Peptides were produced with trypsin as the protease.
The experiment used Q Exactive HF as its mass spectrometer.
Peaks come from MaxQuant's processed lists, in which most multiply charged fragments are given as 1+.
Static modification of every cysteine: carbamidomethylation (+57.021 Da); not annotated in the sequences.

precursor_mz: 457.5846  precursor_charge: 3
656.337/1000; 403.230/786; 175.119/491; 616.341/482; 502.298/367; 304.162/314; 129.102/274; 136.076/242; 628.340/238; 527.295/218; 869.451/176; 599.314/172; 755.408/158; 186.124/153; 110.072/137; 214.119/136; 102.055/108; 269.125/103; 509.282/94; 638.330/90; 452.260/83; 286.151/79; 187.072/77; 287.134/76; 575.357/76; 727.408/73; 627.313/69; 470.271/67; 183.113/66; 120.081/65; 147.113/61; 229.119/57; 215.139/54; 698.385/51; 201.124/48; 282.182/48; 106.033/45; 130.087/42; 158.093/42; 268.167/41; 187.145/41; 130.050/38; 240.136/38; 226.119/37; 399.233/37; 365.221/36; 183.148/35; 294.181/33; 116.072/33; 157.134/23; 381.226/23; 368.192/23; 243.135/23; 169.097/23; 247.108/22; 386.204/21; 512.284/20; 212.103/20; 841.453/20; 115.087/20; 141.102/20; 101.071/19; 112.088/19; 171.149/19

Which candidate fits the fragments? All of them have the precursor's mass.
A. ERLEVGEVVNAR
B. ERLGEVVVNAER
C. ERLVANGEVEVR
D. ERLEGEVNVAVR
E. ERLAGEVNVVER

Select E (ERLAGEVNVVER). Count of matched b and y ions: 3 for A, 4 for B, 6 for C, 3 for D and 12 for E.

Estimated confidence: 99%
Assignments:
- b6, 656.337
- y3, 403.230
- y1, 175.119
- y5, 616.341
- y4, 502.298
- y2, 304.162
- a6, 628.340
- b5, 527.295
- b8, 869.451
- y5-NH3, 599.314
- b7, 755.408
- VN-CO internal, 186.124
- VN internal, 214.119
- a1, 102.055
- b2-NH3, 269.125
- b5-H2O, 509.282
- b6-H2O, 638.330
- b4-H2O, 452.260
- b2, 286.151
- GE internal, 187.072
- y2-NH3, 287.134
- a7, 727.408
- b4, 470.271
- EV internal, 229.119
- y6-NH3, 698.385
- EV-CO internal, 201.124
- y1-NH3, 158.093
- b3, 399.233
- b3-H2O, 381.226
- y3-NH3, 386.204
- a8, 841.453
- R-NH3 immonium, 112.088